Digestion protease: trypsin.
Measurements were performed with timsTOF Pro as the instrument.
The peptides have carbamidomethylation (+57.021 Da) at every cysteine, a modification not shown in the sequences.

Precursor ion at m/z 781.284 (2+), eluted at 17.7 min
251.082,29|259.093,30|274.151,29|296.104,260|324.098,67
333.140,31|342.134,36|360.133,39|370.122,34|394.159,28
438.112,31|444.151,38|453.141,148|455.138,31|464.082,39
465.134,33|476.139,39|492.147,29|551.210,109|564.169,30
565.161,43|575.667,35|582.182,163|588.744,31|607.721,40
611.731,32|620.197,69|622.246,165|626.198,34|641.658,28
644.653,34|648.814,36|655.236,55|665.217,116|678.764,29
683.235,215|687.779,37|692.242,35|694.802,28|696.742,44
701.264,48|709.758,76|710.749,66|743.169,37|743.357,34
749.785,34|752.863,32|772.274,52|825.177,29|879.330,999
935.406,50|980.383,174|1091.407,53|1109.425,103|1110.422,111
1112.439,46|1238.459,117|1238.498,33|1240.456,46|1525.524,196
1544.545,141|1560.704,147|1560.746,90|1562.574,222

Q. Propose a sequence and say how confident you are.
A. CYEETPCADECK - 99%

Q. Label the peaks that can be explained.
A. 551.210 [y4] | 622.246 [y5] | 879.330 [y7] | 980.383 [y8] | 1109.425 [y9] | 1238.459 [y10] | 701.264 [y11++] | 324.098 [b2] | 453.141 [b3] | 582.182 [b4] | 683.235 [b5] | 1091.407 [y9-H2O] | 564.169 [b4-H2O] | 665.217 [b5-H2O] | 296.104 [a2] | 655.236 [a5] | 772.274 [precursor-H2O++] | 259.093 [int(EE)] | 444.151 [int(PCAD)] | 476.139 [int(CADE)] | 1110.422 [y9 13C]

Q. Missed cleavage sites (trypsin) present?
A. No site was missed.